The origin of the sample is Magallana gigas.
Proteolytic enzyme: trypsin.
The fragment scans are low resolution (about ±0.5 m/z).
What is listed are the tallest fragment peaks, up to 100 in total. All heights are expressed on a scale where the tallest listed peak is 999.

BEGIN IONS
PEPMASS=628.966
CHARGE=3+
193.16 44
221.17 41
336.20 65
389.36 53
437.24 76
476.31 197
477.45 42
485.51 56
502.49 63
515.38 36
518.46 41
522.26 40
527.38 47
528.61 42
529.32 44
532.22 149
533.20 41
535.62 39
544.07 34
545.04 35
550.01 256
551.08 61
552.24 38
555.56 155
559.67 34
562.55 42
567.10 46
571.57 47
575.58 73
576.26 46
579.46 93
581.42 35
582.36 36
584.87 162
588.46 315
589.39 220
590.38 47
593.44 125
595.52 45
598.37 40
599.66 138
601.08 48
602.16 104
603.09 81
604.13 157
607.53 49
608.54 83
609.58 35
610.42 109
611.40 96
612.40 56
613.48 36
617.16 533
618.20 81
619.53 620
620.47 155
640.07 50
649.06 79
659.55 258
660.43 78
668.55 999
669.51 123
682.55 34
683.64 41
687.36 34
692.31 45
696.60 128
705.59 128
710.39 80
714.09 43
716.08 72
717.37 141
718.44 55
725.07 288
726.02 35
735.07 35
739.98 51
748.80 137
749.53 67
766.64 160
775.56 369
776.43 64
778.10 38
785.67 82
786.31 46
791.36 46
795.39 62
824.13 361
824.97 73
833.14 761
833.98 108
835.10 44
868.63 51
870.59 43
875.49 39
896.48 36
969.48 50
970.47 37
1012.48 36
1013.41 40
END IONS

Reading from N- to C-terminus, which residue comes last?
Lysine (K)

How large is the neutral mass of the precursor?
Mass (neutral) 1883.876 Da, computed as (m/z − 1.00728) × 3.

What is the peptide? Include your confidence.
{"GYDTLC[Carbamidomethyl]GDKGTQLSGGQK": 0.99}

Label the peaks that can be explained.
221.17: b2
336.20: b3
389.36: y4
437.24: b4
476.31: y5
477.45: y5 13C
532.22: b5-H2O
533.20: b5-H2O 13C
579.46: y12-H2O(2+)
584.87: b11(2+)
588.46: y12(2+)
659.55: y13-H2O(2+)
668.55: y13(2+)
696.60: b13-H2O(2+)
705.59: b13(2+)
710.39: b6
717.37: y7
718.44: y7 13C
725.07: y14(2+)
748.80: b14(2+)
766.64: y15-H2O(2+)
775.56: y15(2+)
824.13: y16-H2O(2+)
833.14: y16(2+)
875.49: y9

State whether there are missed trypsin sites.
1 found, after K9.

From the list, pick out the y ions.
y4, y5, y7, y9, y12, y13, y14, y15 and y16.

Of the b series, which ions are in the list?
b2, b3, b4, b6, b11, b13 and b14.